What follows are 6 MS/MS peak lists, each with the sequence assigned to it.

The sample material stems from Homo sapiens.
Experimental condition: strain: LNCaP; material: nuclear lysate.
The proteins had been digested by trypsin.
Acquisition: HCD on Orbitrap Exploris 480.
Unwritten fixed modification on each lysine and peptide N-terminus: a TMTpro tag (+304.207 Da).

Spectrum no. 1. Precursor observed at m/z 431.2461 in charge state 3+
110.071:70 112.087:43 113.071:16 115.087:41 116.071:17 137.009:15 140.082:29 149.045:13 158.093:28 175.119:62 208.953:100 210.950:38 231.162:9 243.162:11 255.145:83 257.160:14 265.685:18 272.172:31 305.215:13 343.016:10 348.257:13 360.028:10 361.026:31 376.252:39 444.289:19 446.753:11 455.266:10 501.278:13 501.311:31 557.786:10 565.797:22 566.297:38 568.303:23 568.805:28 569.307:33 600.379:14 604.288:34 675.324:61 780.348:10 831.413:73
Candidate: RGVACTQPR 0.99
Modified residues: only the fixed ones
Molecular formula: C47[13C]7H95N17[15N]2O15S
Precursor mass error: +1.0 ppm
Neutral mass: 1290.716 Da
Ions assigned: 112.087 imm. R-NH3; 158.093 y1-NH3; 175.119 y1; 231.162 b1²⁺; 255.145 y2-NH3; 272.172 y2; 305.215 cleaved tag; 446.753 b6²⁺; 501.278 y4; 501.311 b2-NH3; 600.379 b3-NH3; 604.288 y5; 675.324 y6; 831.413 y8

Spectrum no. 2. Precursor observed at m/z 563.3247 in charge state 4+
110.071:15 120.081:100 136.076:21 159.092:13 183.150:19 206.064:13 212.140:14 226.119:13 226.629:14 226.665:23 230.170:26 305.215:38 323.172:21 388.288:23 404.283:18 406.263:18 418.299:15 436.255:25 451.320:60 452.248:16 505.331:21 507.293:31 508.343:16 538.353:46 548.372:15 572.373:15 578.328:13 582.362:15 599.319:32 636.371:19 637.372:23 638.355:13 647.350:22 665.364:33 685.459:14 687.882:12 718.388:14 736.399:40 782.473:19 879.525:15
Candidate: MAASAPPQISLPPFSK 0.99
Modified residues: only the fixed ones
Molecular formula: C91[13C]14H170N20[15N]4O27S
Precursor mass error: -1.9 ppm
Neutral mass: 2249.270 Da
Ions assigned: 120.081 imm. F; 226.119 int PQ; 305.215 cleaved tag; 323.172 int PPQ; 436.255 b1; 451.320 y1; 507.293 b2; 538.353 y2; 578.328 b3; 636.371 int PPQISL; 647.350 b4-H2O; 665.364 b4; 718.388 b5-H2O; 736.399 b5; 782.473 y4; 879.525 y5

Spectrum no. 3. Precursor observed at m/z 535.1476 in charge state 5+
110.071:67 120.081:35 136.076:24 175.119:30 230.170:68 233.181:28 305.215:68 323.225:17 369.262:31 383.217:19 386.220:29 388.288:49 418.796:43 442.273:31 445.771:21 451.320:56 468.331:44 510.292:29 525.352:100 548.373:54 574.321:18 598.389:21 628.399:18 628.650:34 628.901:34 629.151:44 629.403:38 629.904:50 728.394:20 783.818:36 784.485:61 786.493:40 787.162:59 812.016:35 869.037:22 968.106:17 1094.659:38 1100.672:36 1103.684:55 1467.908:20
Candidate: KVVNPLFEKRPK 0.99
Modified residues: only the fixed ones
Molecular formula: C100[13C]28H215N23[15N]8O28
Precursor mass error: -1.5 ppm
Neutral mass: 2670.702 Da
Ions assigned: 120.081 imm. F; 305.215 cleaved tag; 369.262 b1²⁺; 418.796 b2²⁺; 451.320 y1; 468.331 b3²⁺; 525.352 b4²⁺; 548.373 y2; 812.016 y8²⁺; 869.037 y9²⁺; 968.106 y11²⁺

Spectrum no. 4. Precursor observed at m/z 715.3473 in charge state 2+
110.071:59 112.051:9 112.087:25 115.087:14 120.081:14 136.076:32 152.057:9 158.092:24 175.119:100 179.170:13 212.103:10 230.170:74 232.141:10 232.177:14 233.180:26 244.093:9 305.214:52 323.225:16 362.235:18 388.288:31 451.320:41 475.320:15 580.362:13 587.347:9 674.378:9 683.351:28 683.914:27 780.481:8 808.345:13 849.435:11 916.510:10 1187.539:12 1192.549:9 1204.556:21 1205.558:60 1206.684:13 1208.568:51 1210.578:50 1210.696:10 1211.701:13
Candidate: GLM[Oxidation]GMCVNER 0.85
Modified residues: oxidation on M3
Molecular formula: C51[13C]7H101N15[15N]2O18S3
Precursor mass error: -3.3 ppm
Neutral mass: 1428.680 Da
Ions assigned: 112.087 imm. R-NH3; 158.092 y1-NH3; 175.119 y1; 305.214 cleaved tag; 362.235 b1; 475.320 b2; 683.351 p-CH4SO²⁺; 808.345 y7

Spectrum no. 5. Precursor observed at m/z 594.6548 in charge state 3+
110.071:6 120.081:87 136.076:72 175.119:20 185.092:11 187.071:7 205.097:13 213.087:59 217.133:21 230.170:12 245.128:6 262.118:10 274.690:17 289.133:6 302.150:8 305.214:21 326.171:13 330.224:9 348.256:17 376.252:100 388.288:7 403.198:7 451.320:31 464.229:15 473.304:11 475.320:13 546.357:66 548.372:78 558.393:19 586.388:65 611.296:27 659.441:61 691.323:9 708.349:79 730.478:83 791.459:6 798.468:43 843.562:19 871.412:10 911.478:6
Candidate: APLPDLYPFGTMR 0.99
Modified residues: only the fixed ones
Molecular formula: C77[13C]7H129N17[15N]2O21S
Precursor mass error: -4.5 ppm
Neutral mass: 1780.943 Da
Ions assigned: 120.081 imm. F; 136.076 imm. Y; 175.119 y1; 185.092 int PD-CO; 205.097 int FG; 213.087 int PD; 217.133 int PF-CO; 245.128 int PF; 289.133 y2-NH3; 302.150 int PFG; 305.214 cleaved tag; 326.171 int LPD; 348.256 a1; 376.252 b1; 403.198 int PFGT; 464.229 y4; 473.304 b2; 558.393 a3; 586.388 b3; 611.296 y5; 691.323 y6-NH3; 708.349 y6; 798.468 b5; 871.412 y7

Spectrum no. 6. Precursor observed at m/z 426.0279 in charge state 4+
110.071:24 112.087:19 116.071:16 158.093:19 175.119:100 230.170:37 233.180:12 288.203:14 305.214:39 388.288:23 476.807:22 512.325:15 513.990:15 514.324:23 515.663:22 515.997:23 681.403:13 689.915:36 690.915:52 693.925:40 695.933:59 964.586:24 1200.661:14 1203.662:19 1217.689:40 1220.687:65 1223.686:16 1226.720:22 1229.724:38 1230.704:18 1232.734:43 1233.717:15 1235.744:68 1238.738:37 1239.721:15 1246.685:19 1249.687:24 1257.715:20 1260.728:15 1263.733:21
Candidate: KSAGAAKR 0.99
Modified residues: only the fixed ones
Molecular formula: C56[13C]21H136N16[15N]6O19
Precursor mass error: -3.2 ppm
Neutral mass: 1700.082 Da
Ions assigned: 112.087 imm. R-NH3; 158.093 y1-NH3; 175.119 y1; 305.214 cleaved tag; 476.807 b4²⁺; 512.325 b5²⁺; 964.586 y7